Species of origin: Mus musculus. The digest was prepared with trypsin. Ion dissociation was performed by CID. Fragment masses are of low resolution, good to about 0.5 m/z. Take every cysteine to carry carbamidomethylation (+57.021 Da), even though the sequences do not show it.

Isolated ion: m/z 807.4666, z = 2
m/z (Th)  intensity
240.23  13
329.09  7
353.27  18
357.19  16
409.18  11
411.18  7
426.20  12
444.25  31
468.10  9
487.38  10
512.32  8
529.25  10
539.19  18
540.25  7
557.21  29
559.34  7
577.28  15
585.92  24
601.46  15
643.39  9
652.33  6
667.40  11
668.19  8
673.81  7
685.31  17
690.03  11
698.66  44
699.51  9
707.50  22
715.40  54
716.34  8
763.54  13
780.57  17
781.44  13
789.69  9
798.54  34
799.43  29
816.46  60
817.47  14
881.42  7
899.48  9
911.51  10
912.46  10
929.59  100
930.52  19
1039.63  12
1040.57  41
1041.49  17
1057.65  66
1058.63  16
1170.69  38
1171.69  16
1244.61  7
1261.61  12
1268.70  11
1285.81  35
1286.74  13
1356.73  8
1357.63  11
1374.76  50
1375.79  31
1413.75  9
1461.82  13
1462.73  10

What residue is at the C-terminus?
It is lysine (K).

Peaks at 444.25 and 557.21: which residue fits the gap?
The two peaks differ by 112.96; this matches leucine or isoleucine (L/I), residue mass 113.08.

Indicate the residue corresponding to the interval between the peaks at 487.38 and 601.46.
Here the gap is 114.08, a match for asparagine (N) with its residue mass of 114.04.

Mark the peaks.
929.59 (y8); 1057.65 (y9); 816.46 (y7); 715.40 (y6); 1374.76 (b12); 1040.57 (y9-NH3); 1170.69 (y10); 1285.81 (y11); 798.54 (p-H2O++); 1375.79 (b12 13C); 444.25 (b4); 557.21 (b5); 585.92 (y10++); 707.50 (y12++); 930.52 (y8 13C); 353.27 (y3); 539.19 (b5-H2O); 685.31 (b6); 1041.49 (y9-NH3 13C); 1058.63 (y9 13C); 1171.69 (y10 13C); 601.46 (y5); 817.47 (y7 13C); 240.23 (y2); 1286.74 (y11 13C); 1461.82 (b13); 426.20 (b4-H2O); 1039.63 (y9-H2O); 1261.61 (b11); 667.40 (b6-H2O); 1268.70 (y11-NH3); 487.38 (y4); 1462.73 (b13 13C); 529.25 (a5); 643.39 (y11++); 899.48 (b8); 1413.75 (y12); 1356.73 (b12-H2O); 716.34 (y6 13C); 881.42 (b8-H2O); 329.09 (b3); 1244.61 (b11-NH3)

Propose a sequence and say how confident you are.
1. SLQDLQLTNNK(+6)ISK(+6) (99%)